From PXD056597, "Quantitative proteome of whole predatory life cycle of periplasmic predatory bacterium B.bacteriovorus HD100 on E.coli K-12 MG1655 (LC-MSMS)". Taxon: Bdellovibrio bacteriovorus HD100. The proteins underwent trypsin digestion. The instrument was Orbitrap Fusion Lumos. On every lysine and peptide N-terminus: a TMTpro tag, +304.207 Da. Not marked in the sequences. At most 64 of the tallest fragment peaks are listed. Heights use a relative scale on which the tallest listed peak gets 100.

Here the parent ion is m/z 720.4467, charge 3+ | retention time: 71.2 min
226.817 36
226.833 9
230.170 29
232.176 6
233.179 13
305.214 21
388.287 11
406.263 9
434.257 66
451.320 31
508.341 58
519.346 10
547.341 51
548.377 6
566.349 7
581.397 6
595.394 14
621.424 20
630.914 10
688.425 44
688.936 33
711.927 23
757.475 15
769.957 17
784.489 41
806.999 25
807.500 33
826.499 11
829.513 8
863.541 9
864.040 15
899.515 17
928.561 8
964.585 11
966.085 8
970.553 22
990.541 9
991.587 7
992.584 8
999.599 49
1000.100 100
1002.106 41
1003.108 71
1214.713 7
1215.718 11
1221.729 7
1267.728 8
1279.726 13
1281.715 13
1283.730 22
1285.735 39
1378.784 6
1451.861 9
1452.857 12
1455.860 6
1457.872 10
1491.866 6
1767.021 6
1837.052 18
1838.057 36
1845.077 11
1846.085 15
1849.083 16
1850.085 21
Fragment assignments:
434.26 b1
508.34 y2
547.34 b2
688.43 b7 2+
784.49 y4
807.50 y9 2+ M+1
451.32 y1
807.00 y9 2+
970.55 y6
305.21 whole tag
621.42 y3
769.96 b8 2+
899.52 y5
864.04 y10 2+ M+1
757.48 b4
595.39 b5 2+
826.50 b9 2+
519.35 a2
630.91 b6 2+
406.26 a1
863.54 y10 2+
829.51 internal PIKAD
Top candidate: ELPIKADYIGK, firm, 99%
Calculated monoisotopic mass: 2158.3183 Da | Mass error: -0.0 ppm | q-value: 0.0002 | Protein: Hypoxanthine phosphoribosyltransferase (hprT, Q6MRG3)